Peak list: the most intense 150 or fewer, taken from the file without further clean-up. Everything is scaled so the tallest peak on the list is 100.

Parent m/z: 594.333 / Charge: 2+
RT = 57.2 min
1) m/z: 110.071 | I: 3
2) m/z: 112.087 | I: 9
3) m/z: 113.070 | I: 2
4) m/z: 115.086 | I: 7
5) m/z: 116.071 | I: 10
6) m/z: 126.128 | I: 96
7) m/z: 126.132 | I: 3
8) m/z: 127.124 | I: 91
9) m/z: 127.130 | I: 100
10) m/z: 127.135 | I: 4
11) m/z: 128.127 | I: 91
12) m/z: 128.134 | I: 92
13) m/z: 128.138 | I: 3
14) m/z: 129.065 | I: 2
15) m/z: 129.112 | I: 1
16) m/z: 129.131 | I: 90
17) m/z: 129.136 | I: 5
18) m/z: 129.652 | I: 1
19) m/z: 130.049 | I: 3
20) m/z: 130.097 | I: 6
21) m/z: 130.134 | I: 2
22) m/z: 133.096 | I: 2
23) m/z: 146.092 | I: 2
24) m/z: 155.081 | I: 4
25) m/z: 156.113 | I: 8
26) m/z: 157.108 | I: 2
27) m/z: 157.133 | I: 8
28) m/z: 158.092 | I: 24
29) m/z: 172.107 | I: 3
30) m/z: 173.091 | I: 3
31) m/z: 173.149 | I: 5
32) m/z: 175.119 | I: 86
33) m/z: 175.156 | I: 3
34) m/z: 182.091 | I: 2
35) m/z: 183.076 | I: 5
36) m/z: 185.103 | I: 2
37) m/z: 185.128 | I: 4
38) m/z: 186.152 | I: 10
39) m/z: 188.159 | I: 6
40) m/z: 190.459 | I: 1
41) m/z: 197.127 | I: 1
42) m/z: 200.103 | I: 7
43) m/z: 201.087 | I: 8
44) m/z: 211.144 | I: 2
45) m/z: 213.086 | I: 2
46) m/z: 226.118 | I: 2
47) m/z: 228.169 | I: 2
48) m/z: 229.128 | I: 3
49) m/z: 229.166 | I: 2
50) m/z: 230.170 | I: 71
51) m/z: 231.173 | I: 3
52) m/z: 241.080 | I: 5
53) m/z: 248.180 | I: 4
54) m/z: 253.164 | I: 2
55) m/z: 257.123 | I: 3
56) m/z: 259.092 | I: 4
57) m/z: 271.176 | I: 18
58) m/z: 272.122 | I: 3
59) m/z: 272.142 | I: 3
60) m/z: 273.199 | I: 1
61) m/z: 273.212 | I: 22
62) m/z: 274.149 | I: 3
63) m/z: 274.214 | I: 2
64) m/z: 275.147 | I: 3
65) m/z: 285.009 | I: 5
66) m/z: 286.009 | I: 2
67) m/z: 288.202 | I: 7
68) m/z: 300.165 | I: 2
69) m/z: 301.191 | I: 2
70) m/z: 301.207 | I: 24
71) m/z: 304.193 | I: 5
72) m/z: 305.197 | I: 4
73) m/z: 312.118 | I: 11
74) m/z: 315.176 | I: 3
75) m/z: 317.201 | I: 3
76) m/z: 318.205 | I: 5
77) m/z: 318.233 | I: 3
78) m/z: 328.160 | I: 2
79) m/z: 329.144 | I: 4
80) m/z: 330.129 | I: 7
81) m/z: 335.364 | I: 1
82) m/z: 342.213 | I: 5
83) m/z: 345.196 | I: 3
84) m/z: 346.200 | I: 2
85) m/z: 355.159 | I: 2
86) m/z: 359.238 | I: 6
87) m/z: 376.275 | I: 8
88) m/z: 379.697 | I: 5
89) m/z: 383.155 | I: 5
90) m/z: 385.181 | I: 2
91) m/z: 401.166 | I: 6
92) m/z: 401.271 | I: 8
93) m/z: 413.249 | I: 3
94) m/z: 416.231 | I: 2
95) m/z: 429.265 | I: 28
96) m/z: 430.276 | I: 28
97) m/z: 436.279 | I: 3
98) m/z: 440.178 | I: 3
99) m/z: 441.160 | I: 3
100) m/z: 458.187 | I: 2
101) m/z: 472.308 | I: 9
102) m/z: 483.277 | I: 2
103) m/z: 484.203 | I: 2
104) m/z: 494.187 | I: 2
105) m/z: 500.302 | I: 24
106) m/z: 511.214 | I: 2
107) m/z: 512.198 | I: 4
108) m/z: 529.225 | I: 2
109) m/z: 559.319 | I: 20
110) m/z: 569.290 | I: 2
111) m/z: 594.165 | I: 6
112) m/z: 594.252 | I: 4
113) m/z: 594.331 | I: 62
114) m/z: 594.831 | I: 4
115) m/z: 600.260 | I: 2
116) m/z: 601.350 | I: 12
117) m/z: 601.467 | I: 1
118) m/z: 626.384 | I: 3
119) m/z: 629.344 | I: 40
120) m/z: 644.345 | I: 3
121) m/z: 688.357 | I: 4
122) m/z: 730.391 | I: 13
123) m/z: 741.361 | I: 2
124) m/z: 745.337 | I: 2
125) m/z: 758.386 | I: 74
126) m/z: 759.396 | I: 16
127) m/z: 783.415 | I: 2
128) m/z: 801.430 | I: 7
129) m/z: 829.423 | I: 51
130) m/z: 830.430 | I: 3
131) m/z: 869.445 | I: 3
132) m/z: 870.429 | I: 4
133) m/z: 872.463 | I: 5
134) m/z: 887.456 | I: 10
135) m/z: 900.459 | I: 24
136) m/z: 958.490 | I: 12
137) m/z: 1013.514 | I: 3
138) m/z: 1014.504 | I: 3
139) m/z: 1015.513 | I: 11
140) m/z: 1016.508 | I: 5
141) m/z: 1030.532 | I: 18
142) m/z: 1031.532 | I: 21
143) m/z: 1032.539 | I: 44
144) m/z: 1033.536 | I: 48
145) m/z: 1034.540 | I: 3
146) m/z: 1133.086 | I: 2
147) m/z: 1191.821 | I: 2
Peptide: (tmt)-AQAEQ(deam)AALR (0.99)
Elemental formula: C47[13C]4H87N14[15N]O17
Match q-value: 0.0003
Protein match: Plectin (PLEC, Q15149)
Assignments: 127.130: reporter ion, 126.128: reporter ion, 128.134: reporter ion, 127.124: reporter ion, 128.127: reporter ion, 129.131: reporter ion, 175.119: y1, 758.386: b5, 230.170: cleaved tag, 594.331: parent++, 829.423: b6, 629.344: b4, 429.265: b2, 430.276: y4, 301.207: b1, 500.302: b3, 900.459: b7, 158.092: y1-NH3, 273.212: a1, 559.319: y5, 271.176: y2-NH3, 730.391: a5, 601.350: a4, 312.118: internal AEQ(deam)-H2O, 887.456: y8, 112.087: Imm-R-NH3, 472.308: a3, 201.087: internal AE, 157.133: internal AL-CO, 401.271: a2, 200.103: internal QA, 288.202: y2, 330.129: internal AEQ(deam), 801.430: a6, 359.238: y3, 401.166: internal AEQ(deam)A, 241.080: internal EQ(deam)-H2O, 872.463: a7, 129.136: reporter ion, 342.213: y3-NH3, 183.076: internal AE-H2O, 870.429: y8-NH3, 688.357: y6, 594.831: parent++ iso1, 329.144: internal QAE, 259.092: internal EQ(deam), 127.135: reporter ion, 185.128: internal AL, 128.138: reporter ion, 126.132: reporter ion, 172.107: internal QA-CO, 173.091: internal AE-CO, 830.430: b6 iso1, 272.122: internal Q(deam)AA, 231.173: cleaved tag iso1, 869.445: y8-H2O, 413.249: y4-NH3, 130.134: reporter ion, 458.187: internal QAEQ(deam), 741.361: b5-NH3, 483.277: b3-NH3, 274.214: a1 iso1, 157.108: y1-H2O, 129.112: Imm-R

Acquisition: The sample material stems from Homo sapiens. The sample: strain: HuCCT1; material: biliary tract cancer cells; extract: whole proteome. The proteins had been digested by trypsin. Mass spectrometer: Q Exactive.